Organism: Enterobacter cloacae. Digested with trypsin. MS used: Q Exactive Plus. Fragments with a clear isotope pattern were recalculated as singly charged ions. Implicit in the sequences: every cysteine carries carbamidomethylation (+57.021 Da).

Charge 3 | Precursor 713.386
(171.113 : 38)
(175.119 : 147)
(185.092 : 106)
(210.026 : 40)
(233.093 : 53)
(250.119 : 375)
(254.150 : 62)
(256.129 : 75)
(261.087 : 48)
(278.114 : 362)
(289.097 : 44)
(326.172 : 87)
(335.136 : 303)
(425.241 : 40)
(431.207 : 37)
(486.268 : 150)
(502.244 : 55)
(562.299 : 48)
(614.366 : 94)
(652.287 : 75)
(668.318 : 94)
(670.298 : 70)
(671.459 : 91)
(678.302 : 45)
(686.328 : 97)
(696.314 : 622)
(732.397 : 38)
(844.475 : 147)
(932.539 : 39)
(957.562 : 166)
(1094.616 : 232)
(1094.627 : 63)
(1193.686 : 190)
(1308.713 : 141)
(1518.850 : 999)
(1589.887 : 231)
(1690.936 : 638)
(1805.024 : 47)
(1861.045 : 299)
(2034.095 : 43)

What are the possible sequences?
NYGITAPIDVHLMVKPVDR - confident

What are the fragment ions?
ion	m/z
y13	1518.850
y15	1690.936
a2	250.119
b2	278.114
b3	335.136
y17	1861.045
y9	1094.616
y14	1589.887
y10	1193.686
y8	957.562
y4	486.268
y7	844.475
y1	175.119
y11	1308.713
y5	614.366
internal PID	326.172
internal PIDVH	562.299
b2-17	261.087
internal PIDV	425.241
internal GI	171.113

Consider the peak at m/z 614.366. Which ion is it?
The ion observed at m/z 614.366 is y5. It represents the last 5 residues (KPVDR), charge 1+.

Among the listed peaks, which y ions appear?
y1, y4, y5, y7, y8, y9, y10, y11, y13, y14, y15 and y17.

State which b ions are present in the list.
b2 and b3.

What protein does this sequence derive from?
Ribulose-phosphate 3-epimerase (rpe, A0ABD0BL66), residues 58 to 76.